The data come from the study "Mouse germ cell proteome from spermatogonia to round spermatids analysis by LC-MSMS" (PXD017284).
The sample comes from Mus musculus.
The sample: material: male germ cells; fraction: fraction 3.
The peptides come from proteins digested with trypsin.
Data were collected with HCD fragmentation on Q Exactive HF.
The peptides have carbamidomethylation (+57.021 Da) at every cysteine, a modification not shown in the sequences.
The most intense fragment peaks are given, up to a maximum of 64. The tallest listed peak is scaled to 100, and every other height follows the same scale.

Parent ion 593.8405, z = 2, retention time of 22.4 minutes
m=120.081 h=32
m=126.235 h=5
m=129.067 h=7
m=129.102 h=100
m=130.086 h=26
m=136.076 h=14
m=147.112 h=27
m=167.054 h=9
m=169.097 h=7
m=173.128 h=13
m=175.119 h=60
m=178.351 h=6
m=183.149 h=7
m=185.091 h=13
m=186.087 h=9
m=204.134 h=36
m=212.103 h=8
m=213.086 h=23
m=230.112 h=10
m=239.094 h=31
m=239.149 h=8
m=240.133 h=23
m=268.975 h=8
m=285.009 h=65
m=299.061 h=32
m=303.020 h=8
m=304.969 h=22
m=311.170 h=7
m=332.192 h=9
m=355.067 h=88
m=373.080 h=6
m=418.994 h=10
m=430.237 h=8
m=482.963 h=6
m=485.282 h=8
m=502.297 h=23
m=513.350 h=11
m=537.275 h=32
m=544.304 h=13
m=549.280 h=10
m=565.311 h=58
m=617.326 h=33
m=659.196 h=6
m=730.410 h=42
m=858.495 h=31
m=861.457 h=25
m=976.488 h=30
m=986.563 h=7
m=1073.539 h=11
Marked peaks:
- y(1), 147.112
- y(2), 204.134
- y(3), 332.192
- y(5), 502.297
- y(6), 617.326
- y(7), 730.410
- y(8), 858.495
- y(9), 986.563
- y(10)^2, 544.304
- y(1)-18, 129.102
- y(1)-17, 130.086
- b(3)-18, 311.170
- a(2), 173.128
Proposed peptides:
#1 VTQKLDGLQGK [0.99]
Mods: none | Calculated mass: 1185.6717 Da | Protein: Trafficking protein particle complex subunit 12 (Trappc12, Q8K2L8) | Observed mass: 1185.666 Da